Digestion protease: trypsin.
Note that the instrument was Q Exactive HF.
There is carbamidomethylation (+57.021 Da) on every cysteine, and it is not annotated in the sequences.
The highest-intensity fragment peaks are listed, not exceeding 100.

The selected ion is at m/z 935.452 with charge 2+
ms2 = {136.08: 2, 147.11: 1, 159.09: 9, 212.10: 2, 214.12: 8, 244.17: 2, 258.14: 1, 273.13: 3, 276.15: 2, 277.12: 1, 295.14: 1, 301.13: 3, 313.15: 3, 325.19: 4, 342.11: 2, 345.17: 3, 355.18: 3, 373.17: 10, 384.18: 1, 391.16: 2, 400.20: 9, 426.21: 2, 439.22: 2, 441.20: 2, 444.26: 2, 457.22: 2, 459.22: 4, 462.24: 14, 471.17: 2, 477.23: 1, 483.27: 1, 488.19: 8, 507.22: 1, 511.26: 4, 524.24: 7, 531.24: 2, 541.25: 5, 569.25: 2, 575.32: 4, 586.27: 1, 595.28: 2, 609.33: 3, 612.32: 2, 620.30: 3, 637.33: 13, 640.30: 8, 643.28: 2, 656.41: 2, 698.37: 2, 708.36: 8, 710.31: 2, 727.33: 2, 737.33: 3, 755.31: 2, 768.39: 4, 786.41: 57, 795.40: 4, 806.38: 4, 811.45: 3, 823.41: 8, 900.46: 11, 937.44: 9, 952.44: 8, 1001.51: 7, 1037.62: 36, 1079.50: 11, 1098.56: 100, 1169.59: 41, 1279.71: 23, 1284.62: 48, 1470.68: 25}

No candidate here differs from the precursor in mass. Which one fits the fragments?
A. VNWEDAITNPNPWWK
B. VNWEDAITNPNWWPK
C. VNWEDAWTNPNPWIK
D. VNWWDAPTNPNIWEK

VNWWDAPTNPNIWEK, option D. b and y ions matched to peaks: 4 for A, 5 for B, 4 for C and 14 for D.

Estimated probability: 99%
Peak assignments:
147.11,y1
276.15,y2
462.24,y3
575.32,y4
786.41,y6
900.46,y7
1001.51,y8
1098.56,y9
1169.59,y10
1284.62,y11
1470.68,y12
214.12,b2
400.20,b3
586.27,b4
258.14,y2-H2O
569.25,b4-NH3
755.31,b6-NH3
212.10,internal NP
273.13,internal NW-CO
295.14,internal PTN-H2O
301.13,internal NW
313.15,internal PTN
325.19,internal PNI
488.19,internal WWD
511.26,internal PNIW
524.24,internal PTNPN
637.33,internal PTNPNI
640.30,internal PNIWE
159.09,immonium W